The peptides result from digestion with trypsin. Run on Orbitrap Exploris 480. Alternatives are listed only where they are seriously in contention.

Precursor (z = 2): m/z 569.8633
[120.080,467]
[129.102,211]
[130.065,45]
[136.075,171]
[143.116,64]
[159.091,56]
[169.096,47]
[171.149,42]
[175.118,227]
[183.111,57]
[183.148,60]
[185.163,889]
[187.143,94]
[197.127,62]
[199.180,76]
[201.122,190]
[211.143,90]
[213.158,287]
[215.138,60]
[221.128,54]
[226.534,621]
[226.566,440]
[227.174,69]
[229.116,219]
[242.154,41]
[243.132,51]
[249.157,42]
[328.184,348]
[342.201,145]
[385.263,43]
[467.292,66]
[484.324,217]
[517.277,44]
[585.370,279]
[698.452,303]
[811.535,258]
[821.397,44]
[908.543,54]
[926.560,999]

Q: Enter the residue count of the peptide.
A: Residue count: 10.

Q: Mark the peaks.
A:
y1: 175.118
y4: 484.324
y5: 585.370
y6: 698.452
y7: 811.535
y8: 926.560
b2: 213.158
b3: 328.184
y4-NH3: 467.292
y8-H2O: 908.543
a2: 185.163
internal PL-CO: 183.148
internal LT-CO: 187.143
internal LT-H2O: 197.127
internal LL-CO: 199.180
internal ID-CO: 201.122
internal PL: 211.143
internal LT: 215.138
internal LL: 227.174
internal ID: 229.116
internal IDL: 342.201

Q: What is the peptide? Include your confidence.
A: VIDLLTPLVR (99%)